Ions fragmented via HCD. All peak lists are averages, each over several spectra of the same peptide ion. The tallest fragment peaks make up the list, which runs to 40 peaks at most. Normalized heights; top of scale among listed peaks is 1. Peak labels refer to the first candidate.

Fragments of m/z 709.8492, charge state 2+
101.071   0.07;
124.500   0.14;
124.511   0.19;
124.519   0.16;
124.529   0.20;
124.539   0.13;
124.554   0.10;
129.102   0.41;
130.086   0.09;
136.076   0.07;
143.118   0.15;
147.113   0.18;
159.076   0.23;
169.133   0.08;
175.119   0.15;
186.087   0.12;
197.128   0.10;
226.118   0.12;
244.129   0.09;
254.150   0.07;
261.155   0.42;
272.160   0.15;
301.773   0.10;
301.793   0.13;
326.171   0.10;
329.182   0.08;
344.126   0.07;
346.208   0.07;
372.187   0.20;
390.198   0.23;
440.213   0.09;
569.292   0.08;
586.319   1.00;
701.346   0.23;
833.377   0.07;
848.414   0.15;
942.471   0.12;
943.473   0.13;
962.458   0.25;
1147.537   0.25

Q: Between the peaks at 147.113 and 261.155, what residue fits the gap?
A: The step is 114.042; asparagine (N) has residue mass 114.043 and matches it.

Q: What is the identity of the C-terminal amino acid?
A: Lysine, K.

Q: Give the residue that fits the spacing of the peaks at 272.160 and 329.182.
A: A difference of 57.022 is observed; it matches glycine (G), residue mass 57.021.

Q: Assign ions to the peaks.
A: [(586.319, "y5"), (261.155, "y2"), (129.102, "y1-H2O"), (1147.537, "y10"), (962.458, "y8"), (701.346, "y6"), (159.076, "b2"), (390.198, "y3"), (372.187, "y3-H2O"), (147.113, "y1"), (848.414, "y7"), (272.160, "b3"), (186.087, "internal GQ"), (326.171, "internal PVE"), (197.128, "internal PV"), (130.086, "y1-NH3"), (440.213, "b5-NH3"), (244.129, "y2-NH3"), (169.133, "internal PV-CO"), (569.292, "y5-NH3"), (329.182, "b4"), (254.150, "b3-H2O"), (833.377, "b8"), (101.071, "immonium Q")]

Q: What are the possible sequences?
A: TGLGQNFDPVENK, near certain, 99%

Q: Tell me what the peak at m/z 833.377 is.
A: The signal at m/z 833.377 corresponds to b8, namely the first 8 residues (TGLGQNFD), charge 1+.

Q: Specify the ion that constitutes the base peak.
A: m/z 586.319 corresponds to y5, i.e. the last 5 residues (PVENK), charge 1+.

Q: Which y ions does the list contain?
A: y1, y2, y3, y5, y6, y7, y8 and y10.